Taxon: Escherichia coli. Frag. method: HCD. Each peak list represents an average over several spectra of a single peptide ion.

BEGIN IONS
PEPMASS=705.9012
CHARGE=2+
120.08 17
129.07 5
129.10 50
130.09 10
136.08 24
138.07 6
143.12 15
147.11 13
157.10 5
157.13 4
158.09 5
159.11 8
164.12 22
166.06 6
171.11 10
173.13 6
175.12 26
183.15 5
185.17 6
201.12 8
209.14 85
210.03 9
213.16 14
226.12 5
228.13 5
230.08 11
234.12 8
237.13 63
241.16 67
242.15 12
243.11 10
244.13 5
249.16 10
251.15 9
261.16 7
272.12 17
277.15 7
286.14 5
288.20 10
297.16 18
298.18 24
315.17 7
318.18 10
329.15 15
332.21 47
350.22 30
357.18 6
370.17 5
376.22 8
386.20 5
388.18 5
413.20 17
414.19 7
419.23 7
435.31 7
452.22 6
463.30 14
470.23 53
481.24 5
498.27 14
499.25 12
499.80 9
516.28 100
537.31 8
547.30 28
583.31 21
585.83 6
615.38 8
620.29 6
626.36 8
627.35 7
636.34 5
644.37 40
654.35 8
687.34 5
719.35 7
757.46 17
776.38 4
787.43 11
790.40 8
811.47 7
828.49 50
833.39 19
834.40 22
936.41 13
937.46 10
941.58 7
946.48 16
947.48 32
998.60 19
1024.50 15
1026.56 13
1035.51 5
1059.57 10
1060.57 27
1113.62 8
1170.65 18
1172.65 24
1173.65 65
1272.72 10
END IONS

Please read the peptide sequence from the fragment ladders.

The precursor ion (m/z 705.9012, charge 2+) has a neutral mass of 1409.788 Da.

y series, C-terminal residue first, counted from water plus a proton (19.018):
y1 147.11: +128.09 = K
y2 261.16: +114.05 = N
y3 318.18: +57.02 = G
y4 419.23: +101.05 = T
y5 516.28: +97.05 = P
y6 644.37: +128.09 = K
y7 757.46: +113.09 = L/I
y8 828.49: +71.03 = A
y9 941.58: +113.09 = L/I
y10 998.60: +57.02 = G
y11 1113.62: +115.02 = D
y12 1170.65: +57.03 = G
MH+ minus the last y ion: 240.15 = an unassigned stretch

b series, read from the N-terminus, beginning at a proton (1.007):
b ion 241.16: +240.15 = an unassigned stretch
b ion 298.18: +57.02 = G
b ion 413.20: +115.02 = D
b ion 470.23: +57.03 = G
b ion 583.31: +113.08 = L/I
b ion 654.35: +71.04 = A

Reading, N- to C-terminus: [240.15 Da]GDGLALKPTGNK (unresolved stretches are given as masses). Read L as L or I.

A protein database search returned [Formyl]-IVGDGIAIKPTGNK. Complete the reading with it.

[Formyl]-IV weighs 240.147, for the gap of 240.15.
Total: 1409.788 Da calculated, 1409.788 Da from the precursor.

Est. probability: 0.99
Fragment ions:
129.10: y1-H2O
130.09: y1-NH3
147.11: y1
213.16: a2
230.08: internal GDG
241.16: b2
242.15: internal GIA
244.13: y2-NH3
261.16: y2
272.12: internal VGD
286.14: internal DGI
298.18: b3
318.18: y3
329.15: internal VGDG
357.18: internal DGIA
370.17: internal PTGN
413.20: b4
419.23: y4
452.22: b5-H2O
470.23: b5
498.27: y5-H2O
499.25: y5-NH3
499.80: y10++
516.28: y5
583.31: b6
585.83: y12++
626.36: y6-H2O
627.35: y6-NH3
636.34: b7-H2O
644.37: y6
654.35: b7
757.46: y7
811.47: y8-NH3
828.49: y8
941.58: y9
998.60: y10
1113.62: y11
1170.65: y12